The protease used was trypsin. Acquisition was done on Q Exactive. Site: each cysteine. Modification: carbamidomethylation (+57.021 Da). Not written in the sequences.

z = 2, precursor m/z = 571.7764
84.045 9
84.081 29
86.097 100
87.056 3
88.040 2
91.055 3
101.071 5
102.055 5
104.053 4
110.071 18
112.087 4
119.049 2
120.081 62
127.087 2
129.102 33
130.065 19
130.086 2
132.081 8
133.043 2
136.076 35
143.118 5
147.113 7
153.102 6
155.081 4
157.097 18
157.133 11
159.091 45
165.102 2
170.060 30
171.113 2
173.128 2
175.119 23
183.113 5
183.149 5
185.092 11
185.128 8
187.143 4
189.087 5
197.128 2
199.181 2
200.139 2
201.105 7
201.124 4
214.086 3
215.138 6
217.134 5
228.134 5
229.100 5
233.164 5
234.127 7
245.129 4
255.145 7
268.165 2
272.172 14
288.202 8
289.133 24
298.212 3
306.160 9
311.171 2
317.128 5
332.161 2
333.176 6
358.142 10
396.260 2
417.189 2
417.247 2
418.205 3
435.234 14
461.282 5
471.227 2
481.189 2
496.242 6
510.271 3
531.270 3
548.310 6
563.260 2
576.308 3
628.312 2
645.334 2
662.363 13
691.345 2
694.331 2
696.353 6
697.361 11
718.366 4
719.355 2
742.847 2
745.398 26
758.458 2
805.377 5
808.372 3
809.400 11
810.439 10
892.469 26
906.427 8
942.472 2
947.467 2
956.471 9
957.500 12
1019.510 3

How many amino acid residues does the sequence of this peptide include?
Its length is 8 residues.

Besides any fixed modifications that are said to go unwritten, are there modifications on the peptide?
Yes, it is modified: oxidation on M3.

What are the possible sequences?
WFM(+15.99)NLYPR - 99%

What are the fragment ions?
y1 (175.119) | y2 (272.172) | y3 (435.234) | y4 (548.310) | y5 (662.363) | y6 (809.400) | y7 (956.471) | b3 (481.189) | y2-17 (255.145) | y3-17 (418.205) | y5-17 (645.334) | y6-64 (745.398) | y7-64 (892.469) | a2 (306.160) | prec-17^2 (563.260) | imm(L/I) (86.097) | imm(N) (87.056) | imm(M) (104.053) | imm(R-17) (112.087) | imm(F) (120.081) | imm(Y) (136.076) | imm(W) (159.091)
Probably co-isolated: SPFLSLYGEK/2 at m/z 570.80, with y1 (147.113) | b2 (185.092) | b3 (332.161) | y3 (333.176) | y4 (496.242) | y6 (696.353)